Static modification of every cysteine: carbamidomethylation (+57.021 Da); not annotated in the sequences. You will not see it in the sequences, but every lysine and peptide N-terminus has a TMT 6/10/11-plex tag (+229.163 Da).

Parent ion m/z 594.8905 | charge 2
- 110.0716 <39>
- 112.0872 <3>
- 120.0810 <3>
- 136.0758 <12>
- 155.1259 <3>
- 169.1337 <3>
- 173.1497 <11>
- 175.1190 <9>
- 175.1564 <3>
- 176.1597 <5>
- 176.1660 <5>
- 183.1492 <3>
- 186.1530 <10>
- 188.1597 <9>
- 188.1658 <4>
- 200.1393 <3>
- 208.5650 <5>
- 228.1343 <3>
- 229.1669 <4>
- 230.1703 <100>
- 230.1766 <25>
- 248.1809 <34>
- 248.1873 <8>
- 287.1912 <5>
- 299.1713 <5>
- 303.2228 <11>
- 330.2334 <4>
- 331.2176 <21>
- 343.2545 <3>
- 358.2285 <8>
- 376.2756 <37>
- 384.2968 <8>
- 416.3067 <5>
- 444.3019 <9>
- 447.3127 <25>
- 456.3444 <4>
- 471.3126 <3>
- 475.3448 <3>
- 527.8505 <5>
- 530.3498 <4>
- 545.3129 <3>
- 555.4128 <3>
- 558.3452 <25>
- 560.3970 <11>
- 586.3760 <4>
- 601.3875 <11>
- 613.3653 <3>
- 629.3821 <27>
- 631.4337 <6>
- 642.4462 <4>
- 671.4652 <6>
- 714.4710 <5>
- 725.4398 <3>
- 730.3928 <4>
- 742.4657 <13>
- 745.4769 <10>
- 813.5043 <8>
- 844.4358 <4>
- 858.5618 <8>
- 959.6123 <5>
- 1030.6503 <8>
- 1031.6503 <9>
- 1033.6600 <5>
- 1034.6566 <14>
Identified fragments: 230.1703: whole tag, 299.1713: int(LNA), 303.2228: a1, 331.2176: b1, 376.2756: y1, 416.3067: a2, 444.3019: b2, 447.3127: y2, 530.3498: a3, 558.3452: b3, 560.3970: y3, 586.3760: precursor-NH3++, 601.3875: a4, 629.3821: b4, 631.4337: y4, 714.4710: a5, 725.4398: b5-NH3, 742.4657: b5, 745.4769: y5, 813.5043: b6, 858.5618: y6
Top candidate: TLNAIAK
ID confidence: 0.99
Modified residues: only the fixed ones
Elemental formula: C48[13C]8H99N11[15N]2O14
Theoretical neutral mass: 1187.7644 Da
Precursor mass error: +1.8 ppm
Backbone bonds with an ion: 6 of 6
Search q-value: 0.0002
Protein match: Copper homeostasis protein cutC homolog (CUTC, Q9NTM9)
Protein positions: 263-269
Protein's organism: Homo sapiens
Observed mass: 1187.766 Da
Order taken from the database: none

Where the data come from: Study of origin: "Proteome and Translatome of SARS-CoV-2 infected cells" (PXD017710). Source organism: Homo sapiens. The sample: run type: fraction series; material: cells; fraction: 6. Proteins were cut into peptides with trypsin. Fragmentation by HCD; spectra measured on Q Exactive HF.